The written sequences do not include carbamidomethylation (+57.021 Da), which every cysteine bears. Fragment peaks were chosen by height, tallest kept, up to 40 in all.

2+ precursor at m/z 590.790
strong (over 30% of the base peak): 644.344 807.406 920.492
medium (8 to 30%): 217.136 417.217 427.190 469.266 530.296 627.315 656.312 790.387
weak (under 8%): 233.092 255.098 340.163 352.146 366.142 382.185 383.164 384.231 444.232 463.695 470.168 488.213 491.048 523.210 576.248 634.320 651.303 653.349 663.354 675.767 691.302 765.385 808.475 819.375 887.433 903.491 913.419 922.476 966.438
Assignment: EMLYNLQNR
Certainty: 0.99
Other contenders: none in contention
Molecular formula: C50H81N15O16S | Monoisotopic mass: 1179.5706 Da | Intensity explained: 59% | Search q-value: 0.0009
What each peak is:
233.092 a2
417.217 y3
530.296 y4
627.315 y5-NH3
644.344 y5
790.387 y6-NH3
807.406 y6
920.492 y7

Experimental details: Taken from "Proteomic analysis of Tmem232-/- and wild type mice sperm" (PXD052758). Source organism: Mus musculus. The protease used was trypsin. Acquisition instrument: timsTOF Pro. Note that fragments of known charge are reported as if singly charged.